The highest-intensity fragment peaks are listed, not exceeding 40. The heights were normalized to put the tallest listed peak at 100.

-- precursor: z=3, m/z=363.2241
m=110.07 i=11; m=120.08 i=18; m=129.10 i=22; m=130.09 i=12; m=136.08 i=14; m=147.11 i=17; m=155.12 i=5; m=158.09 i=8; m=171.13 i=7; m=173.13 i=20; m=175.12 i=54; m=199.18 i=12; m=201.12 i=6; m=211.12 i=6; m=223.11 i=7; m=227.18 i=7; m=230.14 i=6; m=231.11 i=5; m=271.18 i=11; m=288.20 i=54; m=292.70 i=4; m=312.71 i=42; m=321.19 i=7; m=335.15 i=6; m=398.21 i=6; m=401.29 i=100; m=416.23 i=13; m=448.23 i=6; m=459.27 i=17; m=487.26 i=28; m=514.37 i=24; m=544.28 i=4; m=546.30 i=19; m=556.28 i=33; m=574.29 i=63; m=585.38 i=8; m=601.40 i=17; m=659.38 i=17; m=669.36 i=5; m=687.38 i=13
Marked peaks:
158.09  y1-NH3
173.13  internal-SI-CO
175.12  y1
199.18  internal-II-CO
201.12  internal-SI
211.12  b2-NH3
227.18  internal-II
271.18  y2-NH3
288.20  y2
398.21  b4-H2O
401.29  y3
416.23  b4
459.27  a5
487.26  b5
514.37  y4
546.30  a6
556.28  b6-H2O
574.29  b6
601.40  y5
659.38  a7
669.36  b7-H2O
687.38  b7
Rank 1: ARTSASIILR (0.99)
Modifications: none
Molecular formula: C46H86N16O14
Matched intensity: 73%
Bonds covered: 6 of 9
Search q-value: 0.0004
Precursor neutral mass: 1086.650 Da

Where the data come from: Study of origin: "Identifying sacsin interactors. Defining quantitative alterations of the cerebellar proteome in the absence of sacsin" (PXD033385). Organisms in this study: Homo sapiens and Mus musculus. Proteins were proteolysed with trypsin. Fragmentation by HCD.